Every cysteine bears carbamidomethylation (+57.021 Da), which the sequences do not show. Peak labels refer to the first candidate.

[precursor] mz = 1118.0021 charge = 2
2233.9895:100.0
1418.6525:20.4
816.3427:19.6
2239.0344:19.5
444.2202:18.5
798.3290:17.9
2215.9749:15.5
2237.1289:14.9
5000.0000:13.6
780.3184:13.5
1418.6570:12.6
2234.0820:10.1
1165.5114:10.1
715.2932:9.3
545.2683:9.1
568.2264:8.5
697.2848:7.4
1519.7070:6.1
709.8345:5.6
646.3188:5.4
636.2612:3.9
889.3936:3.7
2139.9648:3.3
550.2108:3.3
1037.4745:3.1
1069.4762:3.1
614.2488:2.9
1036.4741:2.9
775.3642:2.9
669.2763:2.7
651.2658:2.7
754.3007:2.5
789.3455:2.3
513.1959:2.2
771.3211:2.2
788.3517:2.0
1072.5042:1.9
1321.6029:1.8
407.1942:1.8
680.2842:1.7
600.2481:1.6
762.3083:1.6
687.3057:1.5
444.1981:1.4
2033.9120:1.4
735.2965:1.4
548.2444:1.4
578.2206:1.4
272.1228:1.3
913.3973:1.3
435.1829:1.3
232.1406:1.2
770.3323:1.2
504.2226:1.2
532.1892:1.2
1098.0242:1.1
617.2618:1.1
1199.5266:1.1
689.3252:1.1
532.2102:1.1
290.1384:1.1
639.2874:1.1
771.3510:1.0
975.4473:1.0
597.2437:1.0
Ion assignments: 232.1406 [y2 +GR], 444.2202 [y4 +PD], 545.2683 [y5 +T], 646.3188 [y6 +T], 775.3642 [y7 +E], 889.3936 [y8 +N], 1036.4741 [y9 +F], 1165.5114 [y10 +E], 1321.6029 [y12 +GV], 1418.6525 [y13 +P], 709.8345 [y13++], 1519.7070 [y14 +T], 290.1384 [b3 +TTS], 568.2264 [b5 +YD], 715.2932 [b6 +F], 816.3427 [b7 +T], 913.3973 [b8 +P], 1069.4762 [b10 +GV], 272.1228 [b3-H2O], 435.1829 [b4-H2O], 550.2108 [b5-H2O], 697.2848 [b6-H2O], 798.3290 [b7-H2O], 788.3517 [a7], 2233.9895 [precursor], 513.1959 [int(SYDF)], 1037.4745 [y9 iso1]
Likeliest peptide: TTSYDFTPGVEFNETTPDGR picked at isotope +1 (0.90)
Mods: none | Matched intensity: 64%

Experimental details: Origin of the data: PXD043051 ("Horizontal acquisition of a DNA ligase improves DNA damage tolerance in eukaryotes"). The specimen is from Adineta vaga. Sample details: material: whole animal soluble protein extract. Proteins were cut into peptides with trypsin. The data come from timsTOF Pro.